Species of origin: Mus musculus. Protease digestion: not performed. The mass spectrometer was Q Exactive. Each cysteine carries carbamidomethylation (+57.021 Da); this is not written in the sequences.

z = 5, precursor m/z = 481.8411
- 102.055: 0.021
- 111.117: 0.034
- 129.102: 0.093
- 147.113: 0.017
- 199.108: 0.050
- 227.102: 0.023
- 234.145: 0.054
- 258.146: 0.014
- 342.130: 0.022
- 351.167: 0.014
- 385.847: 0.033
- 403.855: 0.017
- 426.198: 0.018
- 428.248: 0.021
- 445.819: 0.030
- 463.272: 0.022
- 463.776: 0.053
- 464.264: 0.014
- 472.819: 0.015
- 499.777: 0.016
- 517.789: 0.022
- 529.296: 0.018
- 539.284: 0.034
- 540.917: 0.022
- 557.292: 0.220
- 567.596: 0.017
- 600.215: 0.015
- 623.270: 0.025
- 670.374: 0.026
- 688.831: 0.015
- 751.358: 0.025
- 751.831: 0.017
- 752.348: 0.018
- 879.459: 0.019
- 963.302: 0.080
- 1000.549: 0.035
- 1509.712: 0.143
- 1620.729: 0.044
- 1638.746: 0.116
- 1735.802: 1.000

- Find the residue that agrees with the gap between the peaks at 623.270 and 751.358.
  For a gap of 128.088, the match is lysine (K), with residue mass 128.095.

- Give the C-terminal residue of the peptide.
  K (lysine).

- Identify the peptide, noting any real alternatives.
  KEGLELPEDEEEKKKMEESK [0.99]

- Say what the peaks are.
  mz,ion
102.06,imm(E)
129.10,y1-H2O
147.11,y1
199.11,int. PE-CO
227.10,int. PE
234.15,y2
258.15,b2
342.13,int. PED
428.25,b4
529.30,a5
539.28,b5-H2O
557.29,b5
600.22,int. PEDEE
623.27,y5
670.37,b6
688.83,y11-H2O++
751.36,y6
879.46,y7
1509.71,y12
1620.73,y13-H2O
1638.75,y13
1735.80,y14

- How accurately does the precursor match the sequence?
  Calculation gives m/z 481.8409, hence an error of +0.5 ppm.

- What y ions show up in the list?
  y1, y2, y5, y6, y7, y12, y13 and y14.

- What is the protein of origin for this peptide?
  Heat shock protein HSP 90-beta (Hsp90ab1, P11499), residues 538 to 557.

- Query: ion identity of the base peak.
  The peak at m/z 1735.802 comes from y14, that is, the last 14 residues (PEDEEEKKKMEESK), charge 1+.